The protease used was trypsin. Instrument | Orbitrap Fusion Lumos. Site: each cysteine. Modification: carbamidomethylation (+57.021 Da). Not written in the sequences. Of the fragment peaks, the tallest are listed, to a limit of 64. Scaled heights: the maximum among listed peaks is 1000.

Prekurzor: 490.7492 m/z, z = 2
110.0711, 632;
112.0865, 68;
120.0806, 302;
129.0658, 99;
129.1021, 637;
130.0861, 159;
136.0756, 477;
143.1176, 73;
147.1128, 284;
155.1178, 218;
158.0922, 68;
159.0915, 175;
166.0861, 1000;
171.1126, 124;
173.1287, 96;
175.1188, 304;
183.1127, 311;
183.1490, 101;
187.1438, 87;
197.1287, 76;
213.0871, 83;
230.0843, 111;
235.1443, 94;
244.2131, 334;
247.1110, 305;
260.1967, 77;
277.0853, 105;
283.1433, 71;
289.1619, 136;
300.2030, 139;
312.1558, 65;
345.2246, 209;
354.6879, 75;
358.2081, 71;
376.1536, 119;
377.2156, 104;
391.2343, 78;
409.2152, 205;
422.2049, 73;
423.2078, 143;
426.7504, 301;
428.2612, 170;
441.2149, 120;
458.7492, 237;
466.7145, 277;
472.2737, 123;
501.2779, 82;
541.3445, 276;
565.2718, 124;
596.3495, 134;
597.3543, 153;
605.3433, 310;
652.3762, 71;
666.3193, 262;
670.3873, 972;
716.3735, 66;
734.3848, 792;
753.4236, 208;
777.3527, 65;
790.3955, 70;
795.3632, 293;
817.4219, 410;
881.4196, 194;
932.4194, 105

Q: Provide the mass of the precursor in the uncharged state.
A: Using (m/z − 1.00728) × 2, the mass is 979.484 Da.

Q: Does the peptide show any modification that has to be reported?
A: Yes, it is modified: oxidation on M2 and oxidation on M5.

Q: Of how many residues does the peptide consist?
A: Its length is 8 residues.

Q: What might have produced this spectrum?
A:
- VM(+15.99)ELM(+15.99)GLR (confident, 99%)

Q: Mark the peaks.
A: 670.3873 y6-64; 734.3848 y6; 817.4219 y7-64; 183.1127 b2-64; 605.3433 y5; 247.1110 b2; 175.1188 y1; 541.3445 y5-64; 458.7492 p-64^2; 345.2246 y3; 409.2152 y7-64^2; 881.4196 y7; 428.2612 y4-64; 441.2149 y7^2; 376.1536 b3; 112.0865 R-17 immonium; 158.0922 y1-17; 716.3735 y6-18; 312.1558 b3-64

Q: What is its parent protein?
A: Glycerophosphoryl diester phosphodiesterase, putative (EHI_113970, C4M8W3), residues 300 to 307.

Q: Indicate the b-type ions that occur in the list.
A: b2 and b3.

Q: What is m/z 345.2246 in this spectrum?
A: m/z: 345.2246 | Ion: y3 | Description: the last 3 residues (GLR), charge 1+

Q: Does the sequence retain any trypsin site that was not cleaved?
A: None present.